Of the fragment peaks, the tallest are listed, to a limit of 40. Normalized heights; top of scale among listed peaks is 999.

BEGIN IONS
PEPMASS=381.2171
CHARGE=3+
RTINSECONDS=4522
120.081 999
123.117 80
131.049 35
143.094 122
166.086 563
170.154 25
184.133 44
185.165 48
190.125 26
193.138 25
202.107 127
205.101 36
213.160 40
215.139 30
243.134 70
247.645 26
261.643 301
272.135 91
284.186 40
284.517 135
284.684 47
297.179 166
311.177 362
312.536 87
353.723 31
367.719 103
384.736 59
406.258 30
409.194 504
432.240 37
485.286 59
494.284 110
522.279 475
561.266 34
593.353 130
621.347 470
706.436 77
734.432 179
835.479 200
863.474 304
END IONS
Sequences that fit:
1. RDHIVLELF (0.99)
PTMs: none
Calculated mass: 1140.6291 Da
Bonds covered: 7 of 8
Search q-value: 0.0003
Organism: Homo sapiens
Observed mass: 1140.629 Da
Order not fixed by the main ion series: R1-D2
Assignments: 166.086 [y1] | 272.135 [b2] | 409.194 [b3] | 205.101 [b3++] | 522.279 [b4] | 261.643 [b4++] | 621.347 [b5] | 311.177 [b5++] | 734.432 [b6] | 367.719 [b6++] | 863.474 [b7] | 432.240 [b7++] | 494.284 [a4] | 593.353 [a5] | 706.436 [a6] | 835.479 [a7] | 185.165 [internal-IV-CO] | 213.160 [internal-IV] | 215.139 [internal-LE-CO] | 243.134 [internal-LE] | 120.081 [imm(F)]

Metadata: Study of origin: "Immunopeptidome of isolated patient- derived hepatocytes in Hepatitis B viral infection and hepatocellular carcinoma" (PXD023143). The sample was obtained from Homo sapiens. Peptides analyzed as is, no protease digest. MS2 spectra: HCD, acquired on Orbitrap Fusion Lumos.